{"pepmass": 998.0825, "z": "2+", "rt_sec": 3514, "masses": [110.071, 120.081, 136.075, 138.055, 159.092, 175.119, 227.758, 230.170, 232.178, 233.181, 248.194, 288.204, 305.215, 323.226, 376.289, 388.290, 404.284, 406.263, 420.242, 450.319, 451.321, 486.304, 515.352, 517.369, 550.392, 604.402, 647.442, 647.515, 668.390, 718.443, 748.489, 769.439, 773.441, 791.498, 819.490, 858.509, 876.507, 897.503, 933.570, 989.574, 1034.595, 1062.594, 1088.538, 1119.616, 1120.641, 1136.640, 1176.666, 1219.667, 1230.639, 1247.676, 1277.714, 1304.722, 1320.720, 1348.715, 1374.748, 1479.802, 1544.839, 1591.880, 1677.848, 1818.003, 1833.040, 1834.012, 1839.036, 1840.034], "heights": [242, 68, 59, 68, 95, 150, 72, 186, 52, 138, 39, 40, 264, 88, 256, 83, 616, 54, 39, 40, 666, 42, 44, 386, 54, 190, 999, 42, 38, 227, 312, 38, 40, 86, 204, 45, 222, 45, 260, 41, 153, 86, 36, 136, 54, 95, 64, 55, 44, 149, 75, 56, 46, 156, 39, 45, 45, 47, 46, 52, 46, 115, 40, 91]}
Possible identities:
1. (tmtpro)-VLSNTGWGQTPVK(tmtpro) - 99%
Molecular formula: C78[13C]14H149N19[15N]4O25; Monoisotopic mass: 1994.1446 Da; Precursor mass error: +2.9 ppm; Intensity explained: 71%; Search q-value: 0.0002; Protein's organism: Homo sapiens; Measured neutral mass: 1994.150 Da; Residues whose order the peaks leave open: none
Ions assigned:
451.321: y(1)
550.392: y(2)
647.442: y(3)
748.489: y(4)
933.570: y(6)
1176.666: y(8)
1277.714: y(9)
1591.880: y(12)
404.284: b(1)
517.369: b(2)
604.402: b(3)
718.443: b(4)
819.490: b(5)
876.507: b(6)
1062.594: b(7)
1119.616: b(8)
1247.676: b(9)
1348.715: b(10)
1544.839: b(12)
1374.748: y(10)-NH3
858.509: b(6)-H2O
1230.639: b(9)-NH3
376.289: a(1)
791.498: a(5)
1034.595: a(7)
1320.720: a(10)
989.574: prec-NH3^2
159.092: imm W
305.215: tag ion

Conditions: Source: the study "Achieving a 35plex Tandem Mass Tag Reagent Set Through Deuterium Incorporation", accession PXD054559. Taxonomy: Homo sapiens. Recorded for this sample: material: cells. Peptides were generated by digestion with trypsin. Tandem mass spectra were obtained by HCD.